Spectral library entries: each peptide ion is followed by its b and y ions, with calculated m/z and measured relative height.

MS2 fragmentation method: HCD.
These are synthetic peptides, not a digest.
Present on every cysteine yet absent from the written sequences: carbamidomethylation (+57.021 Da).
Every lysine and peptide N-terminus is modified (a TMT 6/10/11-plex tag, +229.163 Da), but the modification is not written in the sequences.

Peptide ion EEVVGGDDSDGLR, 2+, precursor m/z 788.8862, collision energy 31
175.119 | 190 = y1 / 288.203 | 10 = y2 / 345.224 | 999 = y3 / 359.213 | 170 = b1 / 460.251 | 50 = y4 / 488.255 | 250 = b2 / 547.283 | 509 = y5 / 587.324 | 330 = b3 / 662.310 | 320 = y6 / 686.392 | 290 = b4
743.414 | 70 = b5 / 800.435 | 40 = b6 / 834.359 | 50 = y8 / 891.380 | 220 = y9 / 915.462 | 290 = b7 / 990.449 | 190 = y10 / 1030.489 | 420 = b8 / 1089.517 | 160 = y11 / 1117.521 | 20 = b9 / 1218.560 | 110 = y12
1232.548 | 589 = b10 / 1289.569 | 90 = b11 / 1402.654 | 90 = b12

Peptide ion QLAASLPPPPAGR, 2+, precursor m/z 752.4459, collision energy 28
175.119 | 80 = y1 / 232.140 | 20 = y2 / 358.229 | 360 = b1 / 400.230 | 40 = y4 / 471.313 | 270 = b2 / 497.283 | 80 = y5 / 542.350 | 230 = b3 / 594.336 | 120 = y6 / 613.387 | 230 = b4 / 691.389 | 999 = y7
700.419 | 320 = b5 / 804.473 | 110 = y8 / 813.503 | 549 = b6 / 891.505 | 150 = y9 / 910.556 | 50 = b7 / 962.542 | 170 = y10 / 1033.579 | 170 = y11 / 1146.663 | 130 = y12

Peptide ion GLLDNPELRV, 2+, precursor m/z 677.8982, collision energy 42
274.187 | 60 = y2 / 287.192 | 230 = b1 / 387.271 | 380 = y3 / 400.276 | 999 = b2 / 513.360 | 160 = b3 / 613.367 | 130 = y5 / 619.359 | 50 = b9++ / 727.410 | 470 = y6 / 742.430 | 569 = b5 / 839.482 | 50 = b6
842.437 | 50 = y7 / 955.521 | 40 = y8 / 968.525 | 180 = b7 / 1081.609 | 40 = b8

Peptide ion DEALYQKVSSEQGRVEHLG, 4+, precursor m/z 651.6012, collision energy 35
189.123 | 395 = y2 / 326.182 | 62 = y3 / 345.197 | 333 = b1 / 448.241 | 42 = y8++ / 474.240 | 208 = b2 / 545.277 | 437 = b3 / 653.874 | 333 = b7++ / 658.361 | 479 = b4 / 684.037 | 187 = b14+++ / 703.408 | 146 = b8++
717.060 | 104 = b15+++ / 746.924 | 62 = b9++ / 760.074 | 999 = b16+++ / 767.416 | 62 = y7 / 790.440 | 83 = b10++ / 805.760 | 562 = b17+++ / 821.424 | 104 = b5 / 827.957 | 42 = y13++ / 854.962 | 83 = b11++ / 891.987 | 21 = y14++
895.474 | 62 = y8 / 947.502 | 21 = b13++ / 949.483 | 42 = b6 / 973.518 | 42 = y15++ / 1111.549 | 42 = y10 / 1130.100 | 42 = y18++ / 1139.608 | 21 = b16++ / 1198.581 | 62 = y11

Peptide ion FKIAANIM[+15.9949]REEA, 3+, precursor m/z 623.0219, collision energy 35
219.098 | 26 = y2 / 348.140 | 26 = y3 / 367.752 | 473 = b2++ / 377.239 | 131 = b1 / 424.294 | 513 = b3++ / 459.812 | 644 = b4++ / 495.331 | 368 = b5++ / 504.241 | 92 = y4 / 552.352 | 999 = b6++ / 608.895 | 657 = b7++
682.412 | 79 = b8++ / 734.497 | 13 = b2 / 745.914 | 53 = y11++ / 764.361 | 26 = y6 / 824.984 | 683 = b10++ / 878.404 | 26 = y7 / 949.441 | 39 = y8 / 989.655 | 26 = b5 / 1020.478 | 39 = y9 / 1103.698 | 13 = b6
1490.820 | 26 = y11

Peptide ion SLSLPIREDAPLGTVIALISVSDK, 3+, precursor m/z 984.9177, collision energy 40
317.202 | 170 = b1 / 376.276 | 999 = y1 / 430.286 | 120 = b2 / 491.303 | 170 = y2 / 498.824 | 70 = b7++ / 517.318 | 190 = b3 / 578.335 | 450 = y3 / 620.859 | 669 = b9++ / 630.402 | 400 = b4 / 656.377 | 170 = b10++
677.403 | 200 = y4 / 704.904 | 80 = b11++ / 761.446 | 200 = b12++ / 764.435 | 779 = y5 / 789.956 | 260 = b13++ / 840.480 | 729 = b14++ / 877.519 | 350 = y6 / 890.014 | 809 = b15++ / 946.556 | 519 = b16++ / 982.075 | 559 = b17++
990.603 | 290 = y7 / 1038.617 | 90 = b18++ / 1061.640 | 230 = y8 / 1174.724 | 130 = y9 / 1240.710 | 260 = b9 / 1311.747 | 70 = b10

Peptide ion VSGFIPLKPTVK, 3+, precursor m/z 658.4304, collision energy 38
329.239 | 270 = b1 / 337.226 | 20 = y4++ / 376.276 | 509 = y1 / 416.271 | 110 = b2 / 473.292 | 90 = b3 / 475.344 | 80 = y2 / 515.855 | 180 = y5++ / 576.392 | 90 = y3 / 620.361 | 450 = b4 / 620.923 | 629 = y7++
650.923 | 919 = b8++ / 673.445 | 999 = y4 / 677.465 | 70 = y8++ / 733.445 | 519 = b5 / 749.974 | 40 = b10++ / 779.510 | 30 = y10++ / 799.508 | 70 = b11++ / 823.026 | 200 = y11++ / 943.581 | 70 = b7 / 1030.703 | 30 = y5
1240.839 | 130 = y7